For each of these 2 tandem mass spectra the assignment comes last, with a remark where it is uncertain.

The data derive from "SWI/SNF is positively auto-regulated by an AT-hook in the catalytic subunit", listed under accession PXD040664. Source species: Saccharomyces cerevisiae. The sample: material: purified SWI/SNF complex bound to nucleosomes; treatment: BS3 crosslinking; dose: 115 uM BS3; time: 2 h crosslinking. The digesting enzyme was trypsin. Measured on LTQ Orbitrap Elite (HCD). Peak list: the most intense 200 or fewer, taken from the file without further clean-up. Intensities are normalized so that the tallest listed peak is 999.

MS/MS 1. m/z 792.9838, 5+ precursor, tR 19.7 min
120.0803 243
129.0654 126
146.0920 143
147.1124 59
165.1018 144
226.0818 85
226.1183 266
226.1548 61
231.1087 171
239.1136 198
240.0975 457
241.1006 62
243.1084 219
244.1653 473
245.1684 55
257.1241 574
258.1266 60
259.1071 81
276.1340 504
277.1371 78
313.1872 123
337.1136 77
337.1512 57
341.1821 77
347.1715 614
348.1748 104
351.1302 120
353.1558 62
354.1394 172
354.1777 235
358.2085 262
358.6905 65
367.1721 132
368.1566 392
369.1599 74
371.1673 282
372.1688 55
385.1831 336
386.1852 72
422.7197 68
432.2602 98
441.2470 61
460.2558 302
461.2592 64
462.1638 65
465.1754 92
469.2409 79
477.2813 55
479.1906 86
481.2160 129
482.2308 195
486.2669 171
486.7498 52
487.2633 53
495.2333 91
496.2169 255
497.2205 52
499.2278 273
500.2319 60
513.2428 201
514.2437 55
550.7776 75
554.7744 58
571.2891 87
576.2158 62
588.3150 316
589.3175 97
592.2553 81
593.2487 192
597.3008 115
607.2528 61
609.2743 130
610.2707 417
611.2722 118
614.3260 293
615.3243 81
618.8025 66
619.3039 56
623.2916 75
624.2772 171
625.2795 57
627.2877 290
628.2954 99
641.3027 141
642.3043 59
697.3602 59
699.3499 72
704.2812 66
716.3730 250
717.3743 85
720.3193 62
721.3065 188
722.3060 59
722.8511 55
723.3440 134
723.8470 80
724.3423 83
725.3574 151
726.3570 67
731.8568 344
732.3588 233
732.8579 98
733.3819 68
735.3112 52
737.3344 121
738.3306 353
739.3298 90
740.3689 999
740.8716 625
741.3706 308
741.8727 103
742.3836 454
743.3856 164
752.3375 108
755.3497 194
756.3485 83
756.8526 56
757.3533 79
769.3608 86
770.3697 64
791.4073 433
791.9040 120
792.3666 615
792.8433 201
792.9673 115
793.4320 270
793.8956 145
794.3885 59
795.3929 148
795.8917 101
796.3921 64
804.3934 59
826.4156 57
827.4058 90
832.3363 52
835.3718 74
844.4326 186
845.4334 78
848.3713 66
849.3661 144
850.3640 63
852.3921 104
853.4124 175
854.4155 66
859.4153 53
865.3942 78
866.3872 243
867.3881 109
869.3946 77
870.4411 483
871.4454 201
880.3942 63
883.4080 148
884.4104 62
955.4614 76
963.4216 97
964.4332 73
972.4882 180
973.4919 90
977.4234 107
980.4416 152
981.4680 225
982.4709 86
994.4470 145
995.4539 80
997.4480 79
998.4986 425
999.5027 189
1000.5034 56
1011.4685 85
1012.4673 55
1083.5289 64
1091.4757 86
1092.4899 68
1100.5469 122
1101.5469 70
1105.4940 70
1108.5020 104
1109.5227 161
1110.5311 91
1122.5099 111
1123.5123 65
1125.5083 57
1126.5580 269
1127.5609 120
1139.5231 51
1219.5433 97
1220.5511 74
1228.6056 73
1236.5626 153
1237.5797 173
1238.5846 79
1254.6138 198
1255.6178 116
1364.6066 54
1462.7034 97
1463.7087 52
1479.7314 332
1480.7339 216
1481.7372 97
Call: FQALQQQQQQQQNQQQQNQQPQQQQQQQQNPK isolated at M+1
How sure: 55%
Next best: FQALQQQQQQQQN[Deamidated]QQQQNQQPQQQQQQQQNPK 10%; FQALQQQQQQQQNQQQQN[Deamidated]QQPQQQQQQQQNPK 10%
The extra dalton could be deamidation or an isotope peak.
What each peak is, assuming the first:
147.1124  y1
244.1653  y2
358.2085  y3
486.2669  y4
614.3260  y5
742.3836  y6
870.4411  y7
998.4986  y8
1126.5580  y9
1254.6138  y10
1479.7314  y12
740.3689  y12 2+
804.3934  y13 2+
276.1340  b2
347.1715  b3
460.2558  b4
588.3150  b5
716.3730  b6
844.4326  b7
972.4882  b8
1100.5469  b9
1228.6056  b10
226.1548  y2-H2O
341.1821  y3-NH3
469.2409  y4-NH3
597.3008  y5-NH3
725.3574  y6-NH3
853.4124  y7-NH3
981.4680  y8-NH3
1109.5227  y9-NH3
1462.7034  y12-NH3
731.8568  y12-NH3 2+
259.1071  b2-NH3
571.2891  b5-NH3
699.3499  b6-NH3
826.4156  b7-H2O
827.4058  b7-NH3
955.4614  b8-NH3
1083.5289  b9-NH3
432.2602  a4
226.1183  int QP
243.1084  int QN
257.1241  int QQ
313.1872  int QAL
354.1777  int QQP
371.1673  int QQN
385.1831  int QQQ
441.2470  int QALQ
499.2278  int QQQN
513.2428  int QQQQ
120.0803  F immonium
245.1684  y2 13C
258.1266  int QQ 13C
277.1371  b2 13C
348.1748  b3 13C
372.1688  int QQN 13C
386.1852  int QQQ 13C
461.2592  b4 13C
500.2319  int QQQN 13C
514.2437  int QQQQ 13C
589.3175  b5 13C
615.3243  y5 13C
717.3743  b6 13C
726.3570  y6-NH3 13C
732.3588  y12-NH3 2+ 13C
732.8579  y12-NH3 2+ 13C2
740.8716  y12 2+ 13C
741.3706  y12 2+ 13C2
741.8727  y12 2+ 13C3
743.3856  y6 13C
845.4334  b7 13C
854.4155  y7-NH3 13C
871.4454  y7 13C
973.4919  b8 13C
982.4709  y8-NH3 13C
999.5027  y8 13C
1000.5034  y8 13C2
1101.5469  b9 13C
1110.5311  y9-NH3 13C
1127.5609  y9 13C
1255.6178  y10 13C
1463.7087  y12-NH3 13C
1480.7339  y12 13C
1481.7372  y12 13C2

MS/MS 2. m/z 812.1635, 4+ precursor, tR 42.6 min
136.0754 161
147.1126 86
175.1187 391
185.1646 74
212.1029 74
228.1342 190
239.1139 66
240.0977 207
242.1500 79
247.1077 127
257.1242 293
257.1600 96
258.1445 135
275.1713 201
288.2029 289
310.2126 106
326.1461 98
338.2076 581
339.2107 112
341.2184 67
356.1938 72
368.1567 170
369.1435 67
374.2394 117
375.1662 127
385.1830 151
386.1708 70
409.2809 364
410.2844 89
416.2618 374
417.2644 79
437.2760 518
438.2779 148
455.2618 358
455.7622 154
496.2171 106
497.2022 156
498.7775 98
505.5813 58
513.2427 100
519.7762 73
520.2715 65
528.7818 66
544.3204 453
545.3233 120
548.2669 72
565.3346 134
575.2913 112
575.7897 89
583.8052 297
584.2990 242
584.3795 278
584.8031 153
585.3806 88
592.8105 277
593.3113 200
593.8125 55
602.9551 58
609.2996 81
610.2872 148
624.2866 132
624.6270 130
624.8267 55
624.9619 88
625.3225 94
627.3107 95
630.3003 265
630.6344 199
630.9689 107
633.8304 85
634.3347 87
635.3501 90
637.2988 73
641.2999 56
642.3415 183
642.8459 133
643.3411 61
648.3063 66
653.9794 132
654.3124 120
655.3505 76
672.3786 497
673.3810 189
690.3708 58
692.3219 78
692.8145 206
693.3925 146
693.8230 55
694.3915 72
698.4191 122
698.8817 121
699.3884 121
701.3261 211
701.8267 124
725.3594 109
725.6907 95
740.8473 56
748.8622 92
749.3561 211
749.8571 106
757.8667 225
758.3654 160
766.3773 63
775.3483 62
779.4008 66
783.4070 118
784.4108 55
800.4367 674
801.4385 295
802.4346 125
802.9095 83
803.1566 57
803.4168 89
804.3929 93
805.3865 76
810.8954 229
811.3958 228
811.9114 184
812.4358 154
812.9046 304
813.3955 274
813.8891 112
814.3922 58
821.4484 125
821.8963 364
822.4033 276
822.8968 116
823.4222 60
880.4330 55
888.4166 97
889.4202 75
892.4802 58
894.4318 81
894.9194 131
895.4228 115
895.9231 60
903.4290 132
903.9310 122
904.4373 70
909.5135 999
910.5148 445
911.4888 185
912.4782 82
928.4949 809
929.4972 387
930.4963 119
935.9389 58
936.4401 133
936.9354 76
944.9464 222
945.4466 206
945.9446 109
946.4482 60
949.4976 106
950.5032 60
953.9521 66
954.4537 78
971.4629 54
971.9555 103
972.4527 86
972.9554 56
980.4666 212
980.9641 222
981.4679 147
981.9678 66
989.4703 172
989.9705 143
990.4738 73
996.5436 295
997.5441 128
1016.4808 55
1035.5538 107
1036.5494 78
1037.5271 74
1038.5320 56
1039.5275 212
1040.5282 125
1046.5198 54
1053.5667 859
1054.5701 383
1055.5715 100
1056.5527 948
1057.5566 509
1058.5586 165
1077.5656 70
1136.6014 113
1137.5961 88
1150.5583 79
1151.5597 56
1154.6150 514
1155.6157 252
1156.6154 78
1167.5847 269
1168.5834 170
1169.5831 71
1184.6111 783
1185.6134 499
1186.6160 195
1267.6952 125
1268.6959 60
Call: QQEQLKQM[Oxidation]DQQLQYTALTGSPNNPLVQK isolated at M+1
How sure: 99%
Next best: none
Molecular formula: C138H226N40O48S; Theoretical neutral mass: 3243.6194 Da; Backbone bonds with an ion: 20 of 27; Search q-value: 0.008
What each peak is:
147.1126  y1
275.1713  y2
374.2394  y3
584.3795  y5
698.4191  y6
909.5135  y8
455.2618  y8 2+
996.5436  y9
498.7775  y9 2+
1053.5667  y10
1154.6150  y11
1267.6952  y12
1039.5275  y27 3+
257.1242  b2
386.1708  b3
627.3107  b5
637.2988  b10 2+
701.3261  b11 2+
757.8667  b12 2+
821.8963  b13 2+
903.4290  b14 2+
953.9521  b15 2+
989.4703  b16 2+
257.1600  y2-H2O
258.1445  y2-NH3
892.4802  y8-NH3
1035.5538  y10-H2O
1136.6014  y11-H2O
239.1139  b2-H2O
240.0977  b2-NH3
368.1567  b3-H2O
369.1435  b3-NH3
496.2171  b4-H2O
497.2022  b4-NH3
609.2996  b5-H2O
610.2872  b5-NH3
692.3219  b11-H2O 2+
692.8145  b11-NH3 2+
748.8622  b12-H2O 2+
749.3561  b12-NH3 2+
894.9194  b14-NH3 2+
944.9464  b15-H2O 2+
980.4666  b16-H2O 2+
811.9114  precursor 4+
212.1029  int PN
228.1342  int VQ
242.1500  int QL
310.2126  int PLV
326.1461  int PNN
341.2184  int LVQ
635.3501  int PNNPLV
136.0754  Y immonium
455.7622  y8 2+ 13C
585.3806  y5 13C
701.8267  b11 2+ 13C
749.8571  b12-NH3 2+ 13C
758.3654  b12 2+ 13C
822.4033  b13 2+ 13C
895.4228  b14-NH3 2+ 13C
895.9231  b14-NH3 2+ 13C2
903.9310  b14 2+ 13C
904.4373  b14 2+ 13C2
910.5148  y8 13C
945.4466  b15-H2O 2+ 13C
945.9446  b15-H2O 2+ 13C2
946.4482  b15-H2O 2+ 13C3
954.4537  b15 2+ 13C
980.9641  b16-H2O 2+ 13C
981.4679  b16-H2O 2+ 13C2
981.9678  b16-H2O 2+ 13C3
989.9705  b16 2+ 13C
990.4738  b16 2+ 13C2
997.5441  y9 13C
1036.5494  y10-H2O 13C
1054.5701  y10 13C
1055.5715  y10 13C2
1137.5961  y11-H2O 13C
1155.6157  y11 13C
1156.6154  y11 13C2
1268.6959  y12 13C